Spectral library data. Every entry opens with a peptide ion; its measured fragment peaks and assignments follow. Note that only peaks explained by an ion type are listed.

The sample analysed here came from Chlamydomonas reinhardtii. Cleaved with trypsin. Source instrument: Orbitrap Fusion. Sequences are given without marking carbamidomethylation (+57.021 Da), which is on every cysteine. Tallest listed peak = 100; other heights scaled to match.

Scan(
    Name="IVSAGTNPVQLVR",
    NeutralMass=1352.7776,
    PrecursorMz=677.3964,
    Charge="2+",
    mz_values=np.array([131.081,159.076,175.118,185.164,213.159,258.145,274.187,282.180,300.191,515.327,711.450,825.491,926.530,983.561,1054.590,1123.611,1141.628]),
    intensity_values=np.array([4,5,18,83,33,4,5,6,6,4,74,22,20,46,19,7,100]),
    ann=["int SA-CO","int SA","y1","a2","b2","int VSA","y2","b3-H2O","b3","y4","y6","y7","y8","y9","y10","y11-H2O","y11"]
)
How sure: very strong